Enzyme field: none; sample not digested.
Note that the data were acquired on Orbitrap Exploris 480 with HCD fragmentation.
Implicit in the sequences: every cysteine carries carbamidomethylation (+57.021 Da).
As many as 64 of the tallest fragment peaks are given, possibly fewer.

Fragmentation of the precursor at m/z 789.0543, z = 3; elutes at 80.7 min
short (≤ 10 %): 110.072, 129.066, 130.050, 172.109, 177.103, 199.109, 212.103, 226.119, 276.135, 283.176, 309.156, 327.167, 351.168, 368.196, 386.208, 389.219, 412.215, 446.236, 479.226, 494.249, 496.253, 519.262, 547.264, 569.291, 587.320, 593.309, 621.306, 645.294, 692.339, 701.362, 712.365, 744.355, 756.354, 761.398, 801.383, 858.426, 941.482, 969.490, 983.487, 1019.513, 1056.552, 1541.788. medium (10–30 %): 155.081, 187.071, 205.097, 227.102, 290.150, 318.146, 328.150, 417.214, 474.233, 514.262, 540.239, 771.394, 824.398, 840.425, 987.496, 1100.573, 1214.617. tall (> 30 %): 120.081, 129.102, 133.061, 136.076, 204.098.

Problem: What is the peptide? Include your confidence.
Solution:
* [+42.0106]-SKQQPTQFINPETPGYVGFAN (high)

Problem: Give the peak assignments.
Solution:
| m/z | ion |
|---|---|
| 133.061 | y1 |
| 204.098 | y2 |
| 351.168 | y3 |
| 824.398 | y8 |
| 130.050 | b1 |
| 386.208 | b3 |
| 514.262 | b4 |
| 712.365 | b6 |
| 840.425 | b7 |
| 987.496 | b8 |
| 494.249 | b8++ |
| 1100.573 | b9 |
| 1214.617 | b10 |
| 1541.788 | b13 |
| 771.394 | b13++ |
| 187.071 | y2-NH3 |
| 368.196 | b3-H2O |
| 496.253 | b4-H2O |
| 593.309 | b5-H2O |
| 969.490 | b8-H2O |
| 155.081 | int PG |
| 177.103 | int GF-CO |
| 199.109 | int PT |
| 205.097 | int GF |
| 212.103 | int NP |
| 226.119 | int QP |
| 227.102 | int PE |
| 276.135 | int QF |
| 309.156 | int QPT-H2O |
| 318.146 | int PGY |
| 327.167 | int QPT |
| 328.150 | int PET |
| 389.219 | int QFI |
| 417.214 | int PGYV |
| 474.233 | int PTQF |
| 587.320 | int PTQFI |
| 621.306 | int PGYVGF |
| 645.294 | int PETPGY |
| 701.362 | int PTQFIN |
| 120.081 | imm(F) |
| 136.076 | imm(Y) |

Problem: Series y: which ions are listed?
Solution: y1, y2, y3 and y8.